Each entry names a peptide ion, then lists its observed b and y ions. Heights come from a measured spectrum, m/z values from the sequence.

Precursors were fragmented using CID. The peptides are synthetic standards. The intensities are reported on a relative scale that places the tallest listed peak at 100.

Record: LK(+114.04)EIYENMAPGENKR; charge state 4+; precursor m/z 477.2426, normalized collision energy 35
209.1321	1	y3^2
243.1396	3	b3^2
299.6816	4	b4^2
302.1641	4	y5^2
339.5029	21	y9^3
350.6905	40	y6^2
356.2292	5	b2
381.2133	25	b5^2
382.5171	11	y10^3
386.2090	100	y7^2
417.2568	3	y3
436.8716	38	y11^3
445.7345	62	b6^2
451.7293	46	y8^2
485.2718	6	b3
502.7560	19	b7^2
508.7507	93	y9^2
517.5804	8	y13^3
546.2994	1	y4
568.2762	13	b8^2
573.2720	53	y10^2
577.9506	4	b14^3
598.3559	39	b4
603.3209	6	y5
654.8037	18	y11^2
700.3737	3	y6
761.4192	18	b5
890.4618	6	b6
1004.5048	3	b7

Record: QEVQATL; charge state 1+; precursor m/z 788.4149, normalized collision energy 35
233.1496	1	y2
258.1085	4	b2
357.1768	19	b3
432.2453	26	y4
485.2354	23	b4
531.3137	18	y5
556.2725	65	b5
657.3203	100	b6

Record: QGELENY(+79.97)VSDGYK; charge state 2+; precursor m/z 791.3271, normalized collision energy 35
310.1761	3	y2
315.1299	6	b3
367.1976	21	y3
428.2140	4	b4
482.2245	14	y4
513.2024	2	y8^2
557.2566	4	b5
569.2566	67	y5
577.7237	5	y9^2
634.2657	38	y10^2
668.3250	54	y6
671.2995	3	b6
698.7870	7	y11^2
727.2978	19	y12^2
911.3546	32	y7
914.3292	3	b7
1013.3976	6	b8
1025.3976	100	y8
1100.4296	2	b9
1154.4402	26	y9
1215.4565	5	b10
1267.5242	14	y10
1396.5668	1	y11
1435.5414	5	b12
1453.5883	2	y12

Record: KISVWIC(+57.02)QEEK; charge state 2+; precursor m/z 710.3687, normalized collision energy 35
242.1863	5	b2
276.1554	7	y2
329.2183	3	b3
405.1980	2	y3
428.2867	11	b4
496.7289	2	y7^2
508.2733	1	b8^2
533.2566	5	y4
589.7792	1	y9^2
614.3661	11	b5
637.3159	3	b10^2
646.3212	7	y10^2
693.2872	56	y5
727.4501	14	b6
806.3713	42	y6
887.4808	7	b7
992.4506	84	y7
1015.5394	5	b8
1091.5190	21	y8
1144.5819	23	b9
1178.5510	100	y9
1273.6245	15	b10
1291.6351	36	y10

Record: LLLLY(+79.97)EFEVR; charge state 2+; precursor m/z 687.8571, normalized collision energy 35
227.1754	12	b2
274.1874	7	y2
340.2595	17	b3
403.2299	7	y3
453.3435	6	b4
518.2310	6	y7^2
550.2984	7	y4
574.7730	100	y8^2
631.3151	7	y9^2
679.3409	13	y5
696.3732	2	b5
825.4158	4	b6
922.3706	49	y6
972.4842	5	b7
1035.4547	40	y7
1101.5267	7	b8
1148.5387	22	y8
1200.5952	8	b9

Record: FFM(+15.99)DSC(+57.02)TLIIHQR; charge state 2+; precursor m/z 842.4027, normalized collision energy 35
295.1441	5	b2
303.1775	16	y2
440.2365	70	y3
440.7718	8	y7^2
442.1795	5	b3
553.3205	100	y4
557.2064	19	b4
564.3032	11	y9^2
621.8166	3	y10^2
644.2385	8	b5
666.4045	46	y5
695.3343	32	y11^2
755.3469	5	b12^2
768.8685	14	y12^2
779.4886	19	y6
804.2691	3	b6
880.5363	22	y7
905.3168	5	b7
1018.4009	16	b8
1040.5670	22	y8
1127.5990	51	y9
1131.4850	24	b9
1242.6260	22	y10
1244.5690	24	b10
1381.6279	19	b11
1389.6614	3	y11
1509.6865	11	b12